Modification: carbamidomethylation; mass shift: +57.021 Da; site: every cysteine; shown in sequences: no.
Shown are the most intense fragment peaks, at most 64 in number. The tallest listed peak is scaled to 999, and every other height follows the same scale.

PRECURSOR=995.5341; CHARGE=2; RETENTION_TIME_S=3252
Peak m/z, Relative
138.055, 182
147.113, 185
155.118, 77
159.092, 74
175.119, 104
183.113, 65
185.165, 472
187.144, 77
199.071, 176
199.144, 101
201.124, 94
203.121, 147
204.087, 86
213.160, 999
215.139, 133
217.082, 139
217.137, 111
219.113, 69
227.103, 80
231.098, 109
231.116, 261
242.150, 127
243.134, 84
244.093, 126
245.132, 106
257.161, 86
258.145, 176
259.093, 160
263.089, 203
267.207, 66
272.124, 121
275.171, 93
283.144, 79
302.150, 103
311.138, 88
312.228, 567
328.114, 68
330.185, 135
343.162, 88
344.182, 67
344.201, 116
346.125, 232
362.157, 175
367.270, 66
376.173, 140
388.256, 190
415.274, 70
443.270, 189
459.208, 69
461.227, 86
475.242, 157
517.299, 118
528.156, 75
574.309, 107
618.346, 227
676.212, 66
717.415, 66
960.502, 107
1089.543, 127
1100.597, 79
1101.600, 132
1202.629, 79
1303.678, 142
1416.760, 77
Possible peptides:
1. IVVMMITLENEVTELQK (0.99)
Elemental formula: C87H152N20O28S2; Theoretical neutral mass: 1989.0526 Da; Mass error: +0.5 ppm; Cleavages seen: 14 of 16; Observed mass: 1989.054 Da; Order not shown by the fragments: I1-V2, N10-E11
Peak assignments: 147.11 y1+, 275.17 y2+, 388.26 y3+, 517.30 y4+, 618.35 y5+, 717.42 y6+, 960.50 y8+, 1089.54 y9+, 1202.63 y10+, 1303.68 y11+, 1416.76 y12+, 213.16 b2+, 312.23 b3+, 443.27 b4+, 574.31 b5+, 257.16 y2-H2O+, 258.15 y2-NH3+, 185.17 a2+, 415.27 a4+, 183.11 VT-H2O internal, 187.14 IT-CO internal, 199.14 VV internal, 201.12 VT internal, 203.12 VM-CO internal, 215.14 IT internal, 217.14 MI-CO internal, 231.10 TE internal, 231.12 VM internal, 242.15 LQ internal, 243.13 LE internal, 244.09 EN internal, 245.13 MI internal, 263.09 MM internal, 330.19 VVM internal, 343.16 NEV internal, 344.18 TLE internal, 362.16 VMM internal, 376.17 MMI internal, 459.21 EVTE internal, 461.23 VVMM internal, 475.24 VMMI internal

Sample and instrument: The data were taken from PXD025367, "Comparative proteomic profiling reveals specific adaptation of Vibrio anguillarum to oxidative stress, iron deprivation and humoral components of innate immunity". Enzyme: trypsin. Instrument used: Q Exactive. Fragmentation used: HCD.